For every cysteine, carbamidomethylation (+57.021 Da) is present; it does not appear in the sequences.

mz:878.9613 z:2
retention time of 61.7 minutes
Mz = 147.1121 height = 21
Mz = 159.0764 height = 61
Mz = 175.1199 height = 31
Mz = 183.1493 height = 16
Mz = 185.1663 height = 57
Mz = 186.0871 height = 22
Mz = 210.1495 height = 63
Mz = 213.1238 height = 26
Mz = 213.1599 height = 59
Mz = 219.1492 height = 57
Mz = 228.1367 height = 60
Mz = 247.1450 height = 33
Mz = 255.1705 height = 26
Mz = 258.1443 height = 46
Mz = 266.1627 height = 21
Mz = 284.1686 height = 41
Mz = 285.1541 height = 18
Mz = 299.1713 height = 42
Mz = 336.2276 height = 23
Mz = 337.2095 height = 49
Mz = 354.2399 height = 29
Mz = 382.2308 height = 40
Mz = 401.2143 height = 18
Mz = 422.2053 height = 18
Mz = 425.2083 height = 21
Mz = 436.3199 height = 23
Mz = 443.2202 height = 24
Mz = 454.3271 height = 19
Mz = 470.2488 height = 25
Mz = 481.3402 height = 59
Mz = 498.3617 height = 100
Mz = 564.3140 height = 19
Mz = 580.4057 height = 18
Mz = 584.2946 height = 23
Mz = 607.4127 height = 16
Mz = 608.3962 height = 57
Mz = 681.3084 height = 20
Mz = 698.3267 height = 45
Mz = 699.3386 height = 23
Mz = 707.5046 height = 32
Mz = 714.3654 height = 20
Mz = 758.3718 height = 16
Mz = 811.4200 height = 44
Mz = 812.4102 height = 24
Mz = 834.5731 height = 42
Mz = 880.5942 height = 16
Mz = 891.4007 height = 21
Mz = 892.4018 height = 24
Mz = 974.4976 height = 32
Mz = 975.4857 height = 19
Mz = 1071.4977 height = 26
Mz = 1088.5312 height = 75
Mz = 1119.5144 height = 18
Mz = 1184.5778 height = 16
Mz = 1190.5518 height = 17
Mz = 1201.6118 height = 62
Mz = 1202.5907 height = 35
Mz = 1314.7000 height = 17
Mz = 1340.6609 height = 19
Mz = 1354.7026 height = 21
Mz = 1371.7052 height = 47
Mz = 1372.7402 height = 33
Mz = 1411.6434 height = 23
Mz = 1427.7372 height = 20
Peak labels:
m/z 147.1121: y1
m/z 159.0764: b2
m/z 258.1443: b3
m/z 266.1627: y2-18
m/z 284.1686: y2
m/z 285.1541: internal VQG
m/z 299.1713: internal AVQ
m/z 425.2083: b5-18
m/z 443.2202: b5
m/z 470.2488: y3
m/z 584.2946: y4
m/z 681.3084: y5-17
m/z 698.3267: y5
m/z 811.4200: y6
m/z 974.4976: y7
m/z 1071.4977: y8-17
m/z 1088.5312: y8
m/z 1184.5778: y9-17
m/z 1201.6118: y9
m/z 1314.7000: y10
m/z 1354.7026: y11-17
m/z 1371.7052: y11
Candidate sequences: {"SAVQGLLNYINNWHK": "99%"}
Chemical formula: C80H121N23O22 | Precursor mass error: +1.4 ppm | Explained intensity: 36% | Backbone bonds with an ion: 13 of 14 | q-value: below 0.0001 | Species: Homo sapiens

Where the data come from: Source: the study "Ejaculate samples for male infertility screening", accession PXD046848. Material from Homo sapiens was analysed. Experimental condition: material: spermatozoa; clinical group: healthy normozoospermic fertile. For digestion, trypsin was used. Tandem mass spectra were obtained on Q Exactive HF.